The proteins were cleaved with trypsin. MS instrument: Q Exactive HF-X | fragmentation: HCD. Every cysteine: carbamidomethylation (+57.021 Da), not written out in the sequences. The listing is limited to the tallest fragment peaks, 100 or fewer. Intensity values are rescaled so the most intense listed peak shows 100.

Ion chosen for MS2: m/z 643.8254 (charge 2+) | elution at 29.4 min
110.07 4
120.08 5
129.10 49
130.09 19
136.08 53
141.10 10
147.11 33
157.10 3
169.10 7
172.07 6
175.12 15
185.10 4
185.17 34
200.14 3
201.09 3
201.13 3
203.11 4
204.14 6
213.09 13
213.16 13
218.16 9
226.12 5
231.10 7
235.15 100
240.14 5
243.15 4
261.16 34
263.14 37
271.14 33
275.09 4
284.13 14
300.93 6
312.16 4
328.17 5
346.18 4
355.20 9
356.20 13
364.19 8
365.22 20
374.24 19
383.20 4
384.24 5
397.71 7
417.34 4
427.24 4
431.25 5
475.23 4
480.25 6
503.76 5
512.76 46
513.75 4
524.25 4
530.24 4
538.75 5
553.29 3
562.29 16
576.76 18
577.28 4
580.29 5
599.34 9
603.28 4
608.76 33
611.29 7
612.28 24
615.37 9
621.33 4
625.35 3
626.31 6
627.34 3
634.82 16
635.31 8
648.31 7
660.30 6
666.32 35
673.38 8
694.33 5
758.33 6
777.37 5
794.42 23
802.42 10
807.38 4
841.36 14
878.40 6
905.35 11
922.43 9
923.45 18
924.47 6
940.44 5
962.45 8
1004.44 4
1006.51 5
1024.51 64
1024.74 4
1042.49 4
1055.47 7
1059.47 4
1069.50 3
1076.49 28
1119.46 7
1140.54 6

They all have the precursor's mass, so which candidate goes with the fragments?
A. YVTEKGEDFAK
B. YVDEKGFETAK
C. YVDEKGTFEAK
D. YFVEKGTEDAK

Result: A, YVTEKGEDFAK.

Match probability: 99%
Matched peaks: 235.15 [a2], 1024.51 [y9], 136.08 [Y immonium], 129.10 [y1-18], 512.76 [y9^2], 263.14 [b2], 666.32 [y6], 147.11 [y1], 794.42 [y7], 365.22 [y3], 130.09 [y1-17], 923.45 [y8], 562.29 [y10^2], 634.82 [parent-18^2], 213.09 [internal-TE-18], 922.43 [b8], 218.16 [y2], 364.19 [b3], 635.31 [parent-17^2], 397.71 [y7^2], 648.31 [y6-18], 231.10 [internal-TE], 480.25 [y4], 1140.54 [b10], 120.08 [F immonium], 1006.51 [y9-18], 503.76 [y9-18^2], 203.11 [internal-TE-28], 346.18 [b3-18], 621.33 [b5], 475.23 [b4-18], 553.29 [y10-18^2], 200.14 [y2-18], 1069.50 [b9], 201.13 [y2-17]
Probable second peptide in the scan: APDVM(ox)M(ox)SAYDR (2+), giving 169.10 [b2], 175.12 [y1], 284.13 [b3], 383.20 [b4], 524.25 [y4], 530.24 [b5], 611.29 [y5], 758.33 [y6], 1119.46 [y9]